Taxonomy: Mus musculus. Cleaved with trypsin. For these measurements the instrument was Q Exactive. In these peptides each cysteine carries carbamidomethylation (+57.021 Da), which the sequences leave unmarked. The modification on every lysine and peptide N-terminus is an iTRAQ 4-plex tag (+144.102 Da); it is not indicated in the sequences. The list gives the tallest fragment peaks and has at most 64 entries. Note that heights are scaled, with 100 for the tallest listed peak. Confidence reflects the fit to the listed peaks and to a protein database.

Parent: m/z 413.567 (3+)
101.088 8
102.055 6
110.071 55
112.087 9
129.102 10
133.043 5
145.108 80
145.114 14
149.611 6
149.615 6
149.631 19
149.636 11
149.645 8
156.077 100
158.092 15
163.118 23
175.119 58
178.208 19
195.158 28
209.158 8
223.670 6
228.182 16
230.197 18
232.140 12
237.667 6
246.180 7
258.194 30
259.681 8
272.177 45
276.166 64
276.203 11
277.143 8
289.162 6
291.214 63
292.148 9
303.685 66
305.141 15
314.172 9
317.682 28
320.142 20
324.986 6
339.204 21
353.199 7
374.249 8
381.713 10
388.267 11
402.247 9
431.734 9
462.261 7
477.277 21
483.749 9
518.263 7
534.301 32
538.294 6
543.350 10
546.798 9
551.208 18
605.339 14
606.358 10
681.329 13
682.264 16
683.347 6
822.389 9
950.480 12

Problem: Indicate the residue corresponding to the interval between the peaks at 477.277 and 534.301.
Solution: The difference is 57.024, which corresponds to glycine (G), residue mass 57.021.

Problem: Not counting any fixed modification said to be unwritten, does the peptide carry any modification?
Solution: No, none to report.

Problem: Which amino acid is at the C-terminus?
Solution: Residue: lysine (K).

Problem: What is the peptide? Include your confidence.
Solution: KGCAGGEK [99%]

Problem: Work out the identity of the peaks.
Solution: y(1) +K 291.214 | y(3) +GE 477.277 | y(4) +G 534.301 | y(5) +A 605.339 | y(7) +GC 822.389 | b(1)++ +K 209.158 | b(2)++ +G 237.667 | b(3)++ +C 317.682 | b(4)++ +A 353.199 | b(5)++ +G 381.713 | y(2)-H2O 402.247 | a(3) 606.358 | imm. E 102.055 | imm. C(cam) 133.043 | whole tag 145.108

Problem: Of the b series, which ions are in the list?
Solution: b1, b2, b3, b4 and b5.

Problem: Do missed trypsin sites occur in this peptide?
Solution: The number of missed sites is 1: after K1.

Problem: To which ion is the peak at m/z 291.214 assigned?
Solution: m/z 291.214 is due to y(1), that is, the last residue (K), charge 1+.

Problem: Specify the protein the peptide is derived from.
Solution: Heat shock-related 70 kDa protein 2 (Hspa2, P17156), residues 189 to 196 (shared; other genes: 1).